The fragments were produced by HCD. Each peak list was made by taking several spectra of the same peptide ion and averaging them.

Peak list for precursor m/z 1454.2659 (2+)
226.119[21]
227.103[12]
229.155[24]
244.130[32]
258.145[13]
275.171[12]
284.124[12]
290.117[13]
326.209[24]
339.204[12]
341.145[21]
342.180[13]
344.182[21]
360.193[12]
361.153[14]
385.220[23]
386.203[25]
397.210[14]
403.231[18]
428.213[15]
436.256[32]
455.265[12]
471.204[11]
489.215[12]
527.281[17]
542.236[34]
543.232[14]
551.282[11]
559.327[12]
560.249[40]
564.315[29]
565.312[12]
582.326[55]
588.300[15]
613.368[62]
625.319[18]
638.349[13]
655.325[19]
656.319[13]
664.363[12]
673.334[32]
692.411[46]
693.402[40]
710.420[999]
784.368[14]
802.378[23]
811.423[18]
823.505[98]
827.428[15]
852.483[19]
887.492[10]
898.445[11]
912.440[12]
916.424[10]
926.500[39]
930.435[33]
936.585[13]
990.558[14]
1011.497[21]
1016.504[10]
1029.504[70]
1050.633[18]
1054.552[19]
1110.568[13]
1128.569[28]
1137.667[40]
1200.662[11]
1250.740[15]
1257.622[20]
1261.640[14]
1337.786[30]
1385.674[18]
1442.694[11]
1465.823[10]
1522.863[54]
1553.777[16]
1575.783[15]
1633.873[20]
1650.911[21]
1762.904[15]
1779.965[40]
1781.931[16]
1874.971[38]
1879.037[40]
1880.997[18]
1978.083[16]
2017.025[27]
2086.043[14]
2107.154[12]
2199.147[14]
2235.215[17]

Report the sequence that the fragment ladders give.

Precursor record: m/z 1454.2659 | charge 2+ | neutral mass 2906.517 Da.

With water plus a proton (19.018) as the starting point, the y ladder from the C-terminus reads:
y2 275.171: +256.153 = a gap consistent with K + Q
y3 403.231: +128.060 = Q
y5 613.368: +210.137 = a gap consistent with L/I + P
y6 710.420: +97.052 = P
y7 823.505: +113.085 = L/I
y8 936.585: +113.080 = L/I
y9 1050.633: +114.048 = N
y10 1137.667: +87.034 = S
y11 1250.740: +113.073 = L/I
y12 1337.786: +87.046 = S
y14 1522.863: +185.077 = a gap consistent with A + N, or G + Q
y15 1650.911: +128.048 = Q
y16 1779.965: +129.054 = E
y17 1879.037: +99.072 = V
y(n) 2235.215: +356.178 = unidentified residues
From the final y ion to the full peptide (MH+): 672.31 = unidentified residues

b series, N-terminal residue first, counted from a proton (1.007):
b(n) 290.117: +289.110 = unidentified residues
b(n) 361.153: +71.036 = A
b(n) 489.215: +128.062 = Q
b(n) 560.249: +71.034 = A
b(n) 673.334: +113.085 = L/I
b(n) 802.378: +129.044 = E
b(n) 930.435: +128.057 = Q
b(n) 1029.504: +99.069 = V
b(n) 1128.569: +99.065 = V
b(n) 1257.622: +129.053 = E
b(n) 1385.674: +128.052 = Q
b(n) 1442.694: +57.020 = G

From b 1442.694, y 1337.786 and the neutral mass: 128.05 = Q

That gives <gap 289.110>AQALEQVVEQGQSLSNLLP<gap 210.137>Q<gap 256.153>; these steps do not settle the rest. I and L are not distinguished.

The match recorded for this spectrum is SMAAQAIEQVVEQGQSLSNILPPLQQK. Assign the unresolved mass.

- SMA: calculated 289.110, observed 289.110
- PL: calculated 210.137, observed 210.137
- QK: calculated 256.154, observed 256.153
Whole peptide: calculated 2906.517 Da, measured 2906.517.

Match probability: 99%
Peak labels: 710.420 is y6, 823.505 is y7, 1029.504 is b10, 613.368 is y5, 1522.863 is y14, 1879.037 is y17, 560.249 is b6, 693.402 is y6-NH3, 1137.667 is y10, 1779.965 is y16, 542.236 is b6-H2O, 930.435 is b9, 673.334 is b7, 436.256 is int. PPLQ, 1337.786 is y12, 564.315 is int. PPLQQ, 1128.569 is b11, 386.203 is y3-NH3, 802.378 is b8, 385.220 is y3-H2O, 1011.497 is b10-H2O, 1650.911 is y15, 1633.873 is y15-NH3, 1257.622 is b12, 655.325 is b7-H2O, 1050.633 is y9, 1385.674 is b13, 403.231 is y3, 2235.215 is y20, 1978.083 is y18, 1250.740 is y11, 361.153 is b4, 784.368 is b8-H2O, 543.232 is b6-NH3, 656.319 is b7-H2O iso1, 258.145 is y2-NH3, 936.585 is y8, 1110.568 is b11-H2O, 290.117 is b3, 342.180 is int. AAQA, 489.215 is b5, 565.312 is int. PPLQQ iso1, 275.171 is y2, 339.204 is int. PLQ, 1442.694 is b14, 471.204 is b5-H2O, 1465.823 is y13